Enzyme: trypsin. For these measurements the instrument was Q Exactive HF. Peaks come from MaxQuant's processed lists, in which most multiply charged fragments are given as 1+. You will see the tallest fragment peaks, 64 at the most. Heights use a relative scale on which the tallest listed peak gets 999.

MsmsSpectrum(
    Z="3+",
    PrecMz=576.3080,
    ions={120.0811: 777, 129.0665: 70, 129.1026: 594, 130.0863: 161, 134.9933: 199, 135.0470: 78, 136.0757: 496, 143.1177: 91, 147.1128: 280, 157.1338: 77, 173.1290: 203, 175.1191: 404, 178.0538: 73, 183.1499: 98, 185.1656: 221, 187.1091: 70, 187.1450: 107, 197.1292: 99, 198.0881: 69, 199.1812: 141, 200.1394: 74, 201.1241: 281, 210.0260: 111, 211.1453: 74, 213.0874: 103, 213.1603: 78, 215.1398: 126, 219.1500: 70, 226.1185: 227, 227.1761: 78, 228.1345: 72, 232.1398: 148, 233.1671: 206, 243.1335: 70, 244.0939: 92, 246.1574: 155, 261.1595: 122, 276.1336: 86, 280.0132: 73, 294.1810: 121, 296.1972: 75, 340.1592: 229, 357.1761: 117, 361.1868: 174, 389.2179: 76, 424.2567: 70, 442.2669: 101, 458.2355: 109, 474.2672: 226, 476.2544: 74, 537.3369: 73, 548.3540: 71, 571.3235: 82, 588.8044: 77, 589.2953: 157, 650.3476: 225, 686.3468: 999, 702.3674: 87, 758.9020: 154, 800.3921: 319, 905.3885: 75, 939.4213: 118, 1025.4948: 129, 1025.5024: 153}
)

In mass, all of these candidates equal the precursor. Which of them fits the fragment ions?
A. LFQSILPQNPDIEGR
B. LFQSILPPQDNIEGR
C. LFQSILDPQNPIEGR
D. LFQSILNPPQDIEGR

Best fit: A

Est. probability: 0.99
What each peak is: [(120.0811, "imm(F)"), (175.1191, "y1"), (232.1398, "y2"), (233.1671, "a2"), (261.1595, "b2"), (340.1592, "internal-PQN"), (361.1868, "y3"), (389.2179, "b3"), (442.2669, "internal-QSIL"), (458.2355, "b4-H2O"), (474.2672, "y4"), (476.2544, "b4"), (571.3235, "b5-H2O"), (589.2953, "y5"), (686.3468, "y6"), (800.3921, "y7"), (1025.5024, "y9")]